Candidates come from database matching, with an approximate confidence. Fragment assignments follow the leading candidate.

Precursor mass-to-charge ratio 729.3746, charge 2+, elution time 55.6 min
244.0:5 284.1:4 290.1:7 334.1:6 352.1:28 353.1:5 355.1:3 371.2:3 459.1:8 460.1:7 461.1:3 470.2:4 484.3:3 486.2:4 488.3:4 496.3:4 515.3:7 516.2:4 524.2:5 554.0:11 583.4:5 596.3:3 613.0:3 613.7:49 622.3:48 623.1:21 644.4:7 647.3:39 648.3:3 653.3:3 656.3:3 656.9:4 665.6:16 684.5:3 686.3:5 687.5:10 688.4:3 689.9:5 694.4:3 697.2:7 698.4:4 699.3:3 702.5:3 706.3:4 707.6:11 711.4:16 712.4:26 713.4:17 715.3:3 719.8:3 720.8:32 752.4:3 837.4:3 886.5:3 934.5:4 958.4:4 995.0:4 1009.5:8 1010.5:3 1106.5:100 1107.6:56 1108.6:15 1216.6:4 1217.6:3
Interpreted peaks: 524.2 -> y4, 653.3 -> y5, 752.4 -> y6, 1009.5 -> y8, 1106.5 -> y9, 554.0 -> y9^2+, 622.3 -> y10^2+, 352.1 -> b3, 706.3 -> b6, 934.5 -> b8, 334.1 -> b3-H2O, 353.1 -> b3 isotope, 1010.5 -> y8 isotope, 1107.6 -> y9 isotope
Interpretation: TLHPEQVESYVR
Assignment confidence: very strong, 98%
Modified residues: none; Molecular formula: C64H100N18O21; Bond coverage: 6 of 11; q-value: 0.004

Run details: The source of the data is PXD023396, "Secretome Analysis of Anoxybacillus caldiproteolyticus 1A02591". In terms of species, the sample is from Thermaerobacillus caldiproteolyticus. Sample details: strain: 1A02591; material: culture supernatant (secretome); medium: casein medium (0.3% casein, 0.2% yeast extract, artificial seawater, pH 7.5); time: 12 h growth at 55°C; extract: TCA/acetone precipitated proteins, trypsin digest; genome: JAEILW000000000. Digestion of the proteins employed trypsin. MS2 spectra: CID, acquired on LTQ Orbitrap Elite. MS2 resolution: low (0.5 m/z tolerance).